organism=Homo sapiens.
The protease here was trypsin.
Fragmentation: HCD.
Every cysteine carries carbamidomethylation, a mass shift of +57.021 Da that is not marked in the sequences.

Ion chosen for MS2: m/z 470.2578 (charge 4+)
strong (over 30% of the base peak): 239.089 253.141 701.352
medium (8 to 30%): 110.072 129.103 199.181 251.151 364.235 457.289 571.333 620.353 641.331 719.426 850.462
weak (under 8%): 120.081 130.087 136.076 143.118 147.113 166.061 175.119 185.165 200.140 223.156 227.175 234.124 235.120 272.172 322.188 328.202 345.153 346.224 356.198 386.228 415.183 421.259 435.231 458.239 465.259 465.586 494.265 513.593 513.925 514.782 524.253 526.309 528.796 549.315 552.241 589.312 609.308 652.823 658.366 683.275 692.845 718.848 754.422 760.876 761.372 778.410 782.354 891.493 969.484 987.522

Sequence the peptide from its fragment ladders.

Precursor m/z 470.2578, charge 4+, neutral mass 1877.002 Da.

y series, C-terminal residue first, counted from water plus a proton (19.018):
y1 175.119: +156.101 = R
y2 322.188: +147.069 = F
y3 421.259: +99.071 = V
y4 549.315: +128.056 = Q
y5 620.353: +71.038 = A
y6 719.426: +99.073 = V
y7 850.462: +131.036 = M
y8 987.522: +137.060 = H
Remainder from the last y ion to MH+: 890.49 = a gap of unknown composition

b ions: N-terminus first, starting mass one proton (1.007):
b2 227.175: +226.168 = a gap consistent with L/I + L/I
b 891.493: +664.318 = a gap of unknown composition

That gives (226.168 Da)(664.318 Da)HMVAQVFR; these steps do not settle the rest.

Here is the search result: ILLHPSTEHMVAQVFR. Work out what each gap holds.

IL weighs 226.168, for the gap of 226.168.
LHPSTE weighs 664.318, for the gap of 664.318.
Peptide mass: 1876.998 Da (calculated).

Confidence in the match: near certain, 99%
Interpreted peaks:
mz,ion
110.07,immonium H
120.08,immonium F
175.12,y1
199.18,a2
227.18,b2
322.19,y2
364.24,LLH internal
415.18,PSTE internal
421.26,y3
494.27,y8²⁺
513.59,y13³⁺
513.93,y13³⁺ 13C
514.78,b9²⁺
549.32,y4
552.24,PSTEH internal
609.31,y10²⁺
620.35,y5
652.82,y11²⁺
692.85,y12-NH3²⁺
701.35,y12²⁺
719.43,y6
760.88,y13-H2O²⁺
761.37,y13-NH3²⁺
850.46,y7
891.49,b8
987.52,y8